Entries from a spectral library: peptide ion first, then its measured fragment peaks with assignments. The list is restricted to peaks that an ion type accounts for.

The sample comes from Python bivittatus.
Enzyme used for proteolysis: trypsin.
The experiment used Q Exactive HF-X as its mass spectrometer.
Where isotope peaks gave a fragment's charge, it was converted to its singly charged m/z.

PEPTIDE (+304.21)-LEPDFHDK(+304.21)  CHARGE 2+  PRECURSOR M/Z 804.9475
110.072	66	imm. H
305.215	217	intact tag
390.304	125	a1
400.160	15	int(DFH)
418.299	393	b1
451.320	412	y1
497.216	17	int(PDFH)
519.346	74	a2
531.782	32	y6^2
547.342	452	b2
566.347	221	y2
612.243	57	int(PDFHD)
703.406	177	y3
759.421	287	b4
850.474	327	y4
878.494	35	a5
906.491	107	b5
965.499	27	y5
1015.552	42	a6
1043.547	127	b6
1062.554	547	y6
1158.575	207	b7
1173.588	109	y7-H2O
1191.595	83	y7
1608.890	999	parent
Confidence in the match: very strong

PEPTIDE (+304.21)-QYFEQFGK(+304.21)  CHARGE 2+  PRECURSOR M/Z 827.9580
120.081	163	imm. F
136.076	198	imm. Y
305.214	702	intact tag
433.273	792	b1
451.320	999	y1
508.342	687	y2
568.341	121	a2
596.337	422	b2
655.410	476	y3
715.411	80	a3
743.403	316	b3
783.473	248	y4
819.442	177	parent-NH3^2
872.448	260	b4
912.511	124	y5
1000.507	685	b5
1119.587	105	a6
1147.577	280	b6
Confidence in the match: very strong

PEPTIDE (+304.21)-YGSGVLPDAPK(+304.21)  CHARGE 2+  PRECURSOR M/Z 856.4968
136.076	60	imm. Y
305.214	426	intact tag
440.283	119	a1
451.320	667	y1
468.277	322	b1
525.299	97	b2
548.372	943	y2
612.332	147	b3
619.410	775	y3
669.352	363	b4
734.437	64	y4
740.427	227	a5
768.421	785	b5
831.489	999	y5
853.510	86	a6
881.505	954	b6
944.574	178	y6
1093.584	528	b8
1164.622	219	b9
1244.716	79	y10
Confidence in the match: very strong

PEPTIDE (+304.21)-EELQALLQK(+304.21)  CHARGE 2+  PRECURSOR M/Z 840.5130
242.150	10	int(LQ)
305.214	109	intact tag
313.187	11	int(LQA)
406.262	25	a1
434.257	134	b1
451.320	300	y1
535.305	25	a2
561.369	15	y2-H2O
562.351	48	y2-NH3
563.300	163	b2
579.379	193	y2
648.388	34	a3
676.384	141	b3
692.463	207	y3
776.447	34	a4
804.443	219	b4
805.547	116	y4
831.508	24	parent-H2O^2
847.484	23	a5
875.480	293	b5
876.583	122	y5
960.569	23	a6
987.621	17	y6-NH3
988.563	283	b6
1004.642	65	y6
1101.647	167	b7
1117.729	38	y7
1229.705	82	b8
1246.771	34	y8
1680.019	999	parent
Confidence in the match: very strong